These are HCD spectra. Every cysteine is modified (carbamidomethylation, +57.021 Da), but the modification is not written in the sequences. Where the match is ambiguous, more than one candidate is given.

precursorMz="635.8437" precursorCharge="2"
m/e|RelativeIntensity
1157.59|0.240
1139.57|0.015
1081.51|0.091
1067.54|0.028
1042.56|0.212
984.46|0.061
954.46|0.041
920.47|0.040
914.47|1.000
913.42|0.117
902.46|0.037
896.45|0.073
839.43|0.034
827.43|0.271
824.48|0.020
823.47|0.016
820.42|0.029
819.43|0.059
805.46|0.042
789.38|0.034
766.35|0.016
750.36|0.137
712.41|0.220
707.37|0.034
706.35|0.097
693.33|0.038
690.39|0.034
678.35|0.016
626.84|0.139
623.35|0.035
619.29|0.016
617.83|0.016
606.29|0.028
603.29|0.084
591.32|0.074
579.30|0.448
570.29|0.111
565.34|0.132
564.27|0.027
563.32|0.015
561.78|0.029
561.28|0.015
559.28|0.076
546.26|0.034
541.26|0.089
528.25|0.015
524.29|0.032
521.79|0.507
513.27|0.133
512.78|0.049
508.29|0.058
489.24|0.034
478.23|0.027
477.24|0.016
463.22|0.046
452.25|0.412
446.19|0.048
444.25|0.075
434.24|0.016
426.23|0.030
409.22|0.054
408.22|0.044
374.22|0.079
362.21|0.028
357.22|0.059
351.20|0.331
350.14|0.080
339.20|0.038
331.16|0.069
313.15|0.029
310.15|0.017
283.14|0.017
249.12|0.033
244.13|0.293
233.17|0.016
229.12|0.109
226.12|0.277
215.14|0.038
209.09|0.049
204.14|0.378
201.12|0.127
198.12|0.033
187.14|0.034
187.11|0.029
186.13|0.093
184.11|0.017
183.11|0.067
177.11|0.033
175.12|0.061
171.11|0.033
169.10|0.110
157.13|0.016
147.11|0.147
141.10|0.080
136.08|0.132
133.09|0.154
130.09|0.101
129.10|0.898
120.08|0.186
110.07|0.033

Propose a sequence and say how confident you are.
IDKSDFITFGK
Match confidence: 0.99

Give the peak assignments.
{"y8": 914.47, "y1-18": 129.10, "y9(2+)": 521.79, "y10(2+)": 579.30, "y4": 452.25, "y2": 204.14, "y3": 351.20, "int. DK": 244.13, "y7": 827.43, "y10": 1157.59, "y6": 712.41, "y9": 1042.56, "imm F": 120.08, "y1": 147.11, "prec-18(2+)": 626.84, "y9-17(2+)": 513.27, "y5": 565.34, "a2": 201.12, "y10-18(2+)": 570.29, "b2": 229.12, "y1-17": 130.09, "b6": 706.35, "y2-18": 186.13, "b5-18": 541.26, "int. SDF": 350.14, "b5": 559.28, "b4": 444.25, "y8-18": 896.45, "int. DKS": 331.16, "b7": 819.43, "b3": 357.22, "y9-18(2+)": 512.78, "int. DKSD": 446.19, "int. SDFI": 463.22, "b8": 920.47, "int. IT": 215.14, "b3-18": 339.20, "b8-18": 902.46, "int. IT-28": 187.14, "int. TF": 249.12, "b4-18": 426.23, "y2-17": 187.11, "int. DKS-18": 313.15, "b9": 1067.54, "int. FIT": 362.21, "int. KSDF": 478.23, "a6": 678.35, "int. DFIT": 477.24, "y4-18": 434.24, "y10-18": 1139.57}

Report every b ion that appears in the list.
b2, b3, b4, b5, b6, b7, b8 and b9.